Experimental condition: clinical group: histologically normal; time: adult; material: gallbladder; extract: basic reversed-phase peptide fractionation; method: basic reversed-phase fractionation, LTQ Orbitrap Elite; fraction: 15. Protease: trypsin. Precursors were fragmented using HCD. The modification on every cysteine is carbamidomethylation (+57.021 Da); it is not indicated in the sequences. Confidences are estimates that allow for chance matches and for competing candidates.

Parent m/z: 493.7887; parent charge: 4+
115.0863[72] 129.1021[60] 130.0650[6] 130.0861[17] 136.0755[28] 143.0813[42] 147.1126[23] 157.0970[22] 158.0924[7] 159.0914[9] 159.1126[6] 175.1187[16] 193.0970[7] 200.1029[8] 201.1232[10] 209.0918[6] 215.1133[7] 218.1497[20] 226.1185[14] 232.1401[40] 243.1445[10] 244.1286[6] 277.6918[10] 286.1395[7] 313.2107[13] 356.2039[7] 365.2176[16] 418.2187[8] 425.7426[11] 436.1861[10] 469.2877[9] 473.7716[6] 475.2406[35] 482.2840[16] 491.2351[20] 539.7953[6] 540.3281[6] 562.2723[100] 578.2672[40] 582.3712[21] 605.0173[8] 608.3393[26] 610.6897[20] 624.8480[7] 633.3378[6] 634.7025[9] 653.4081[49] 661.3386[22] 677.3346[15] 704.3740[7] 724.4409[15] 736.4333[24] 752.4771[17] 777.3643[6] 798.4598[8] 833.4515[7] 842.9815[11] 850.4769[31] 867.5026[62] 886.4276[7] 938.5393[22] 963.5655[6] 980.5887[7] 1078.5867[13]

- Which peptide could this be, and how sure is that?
  AAGAARIIAVDINKDKFAK (almost certain)

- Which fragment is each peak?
  115.0863 a2
129.1021 y1-18
130.0861 y1-17
143.0813 b2
147.1126 y1
200.1029 b3
201.1232 y2-17
218.1497 y2
286.1395 internal AVD
356.2039 internal GAAR
365.2176 y3
425.7426 y7^2+
473.7716 y8-17^2+
482.2840 y8^2+
539.7953 y9^2+
608.3393 y5
610.6897 y17^3+
624.8480 y11^2+
724.4409 b8
736.4333 y6
833.4515 y7-17
842.9815 y15-17^2+
850.4769 y7
963.5655 y8
1078.5867 y9

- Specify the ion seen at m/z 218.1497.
  The peak at m/z 218.1497 is y2: the last 2 residues (AK), charge 1+.

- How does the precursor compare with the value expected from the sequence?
  The calculated m/z is 493.7889, so the error is -0.4 ppm.

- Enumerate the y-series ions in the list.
  y1, y2, y3, y5, y6, y7, y8, y9, y11 and y17.